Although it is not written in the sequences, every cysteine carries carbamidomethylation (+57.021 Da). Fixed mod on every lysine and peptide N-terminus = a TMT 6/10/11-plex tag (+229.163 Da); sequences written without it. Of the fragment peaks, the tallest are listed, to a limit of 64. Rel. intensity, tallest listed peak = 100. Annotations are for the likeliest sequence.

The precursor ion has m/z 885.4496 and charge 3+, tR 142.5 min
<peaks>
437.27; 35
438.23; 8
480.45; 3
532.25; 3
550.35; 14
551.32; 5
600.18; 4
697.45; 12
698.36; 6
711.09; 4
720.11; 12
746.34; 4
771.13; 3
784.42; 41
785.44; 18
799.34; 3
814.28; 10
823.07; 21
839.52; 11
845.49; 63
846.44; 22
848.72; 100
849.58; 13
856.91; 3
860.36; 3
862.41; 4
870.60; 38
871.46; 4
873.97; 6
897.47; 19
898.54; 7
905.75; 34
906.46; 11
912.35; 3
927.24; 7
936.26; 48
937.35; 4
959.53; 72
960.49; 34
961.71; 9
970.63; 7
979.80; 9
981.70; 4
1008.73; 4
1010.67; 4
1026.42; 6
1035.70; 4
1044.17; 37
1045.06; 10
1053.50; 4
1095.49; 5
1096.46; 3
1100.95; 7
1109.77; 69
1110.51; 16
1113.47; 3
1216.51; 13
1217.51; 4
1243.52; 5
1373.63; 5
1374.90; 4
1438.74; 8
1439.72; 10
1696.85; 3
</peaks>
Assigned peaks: 437.27 = y4+ | 550.35 = y5+ | 697.45 = y6+ | 784.42 = y7+ | 897.47 = y8+ | 1010.67 = y9+ | 1438.74 = y13+ | 720.11 = y13++ | 848.72 = y15++ | 905.75 = y16++ | 746.34 = b5+ | 845.49 = b6+ | 959.53 = b7+ | 1216.51 = b9+ | 823.07 = b13++ | 936.26 = b15++ | 979.80 = b16++ | 1109.77 = b18++ | 532.25 = y5-H2O+ | 711.09 = y13-H2O++ | 839.52 = y15-H2O++ | 870.60 = b14-H2O++ | 970.63 = b16-H2O++ | 1044.17 = b17-H2O++ | 814.28 = b13-H2O++ or b13-NH3++ | 438.23 = y4+ iso1 | 551.32 = y5+ iso1 | 698.36 = y6+ iso1 | 785.44 = y7+ iso1 | 846.44 = b6+ iso1 | 898.54 = y8+ iso1 | 960.49 = b7+ iso1 | 1217.51 = b9+ iso1
Peptide call: ATENTVNPCPDDTLISFLPLAH (probable)
Modifications: only the fixed ones | Intensity explained: 82% | Cleavages seen: 10 of 21 | Measured neutral mass: 2653.327 Da | Order not shown by the fragments: A1-T5, P8-C9, P10-T13, P19-H22

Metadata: Species sampled: Homo sapiens. Sample details: fraction: 5. Protein digestion was performed with trypsin. The instrument was Orbitrap Fusion Lumos, and the fragmentation method was CID. Expect fragment mass errors of up to 0.5 m/z.